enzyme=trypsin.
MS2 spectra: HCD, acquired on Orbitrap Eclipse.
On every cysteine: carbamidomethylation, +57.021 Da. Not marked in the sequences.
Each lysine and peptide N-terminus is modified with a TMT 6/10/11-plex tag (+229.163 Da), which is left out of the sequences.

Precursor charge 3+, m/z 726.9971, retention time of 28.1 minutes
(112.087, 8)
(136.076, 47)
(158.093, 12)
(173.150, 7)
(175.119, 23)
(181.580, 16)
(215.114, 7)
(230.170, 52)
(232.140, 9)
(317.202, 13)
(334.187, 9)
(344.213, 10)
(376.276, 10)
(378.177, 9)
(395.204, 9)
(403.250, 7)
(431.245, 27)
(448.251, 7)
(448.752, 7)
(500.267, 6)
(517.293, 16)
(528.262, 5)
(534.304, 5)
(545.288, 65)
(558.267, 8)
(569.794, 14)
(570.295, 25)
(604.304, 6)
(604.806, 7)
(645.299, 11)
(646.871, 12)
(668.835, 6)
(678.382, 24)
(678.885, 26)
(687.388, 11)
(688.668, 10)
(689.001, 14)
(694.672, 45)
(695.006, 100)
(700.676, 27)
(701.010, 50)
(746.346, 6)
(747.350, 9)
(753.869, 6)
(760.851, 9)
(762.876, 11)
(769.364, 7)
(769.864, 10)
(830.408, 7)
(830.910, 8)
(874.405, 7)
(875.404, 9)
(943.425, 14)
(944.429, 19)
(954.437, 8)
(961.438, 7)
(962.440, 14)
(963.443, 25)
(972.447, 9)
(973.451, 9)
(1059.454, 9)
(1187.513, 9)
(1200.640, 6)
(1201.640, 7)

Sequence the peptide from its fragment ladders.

The 3+ precursor ion, m/z 726.9971, has neutral mass 2177.969 Da.

Take water plus a proton (19.018) as the start and read the y series from the C-terminus:
y1 175.119: +156.101 = R
y2 232.140: +57.021 = G
y3 395.204: +163.064 = Y
y4 558.267: +163.063 = Y
y5 645.299: +87.032 = S
y6 746.346: +101.047 = T
y7 874.405: +128.059 = Q
From the final y ion to the full peptide (MH+): 1304.57 = a stretch of undetermined residues

b series | from N-terminus | start H+ (1.007):
b1 317.202: +316.195 = S with the terminal +229.16
b2 431.245: +114.043 = N
b3 545.288: +114.043 = N

The complement of y 874.405 lies 760.29 from b 545.288: a stretch of undetermined residues

Reading, N- to C-terminus: SNN<760.29>QTSYYGR (unresolved stretches are given as masses).

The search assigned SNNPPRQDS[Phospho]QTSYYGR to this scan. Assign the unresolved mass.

760.29: PPRQDS[Phospho], 760.291 by calculation
Peptide mass: 2177.969 Da (calculated).

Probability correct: 0.99
Matched peaks:
immonium R-NH3: 112.087
immonium Y: 136.076
y1-NH3: 158.093
y1: 175.119
y2-NH3: 215.114
whole tag: 230.170
y2: 232.140
b1: 317.202
y3-NH3: 378.177
y3: 395.204
a2: 403.250
b2: 431.245
b6++: 448.251
b6++ isotope: 448.752
a3: 517.293
b3-NH3: 528.262
b3: 545.288
y4: 558.267
b8++: 569.794
b9-H3PO4++: 604.304
b9-H3PO4++ isotope: 604.806
y5: 645.299
y6: 746.346
y7: 874.405
y8-H3PO4: 943.425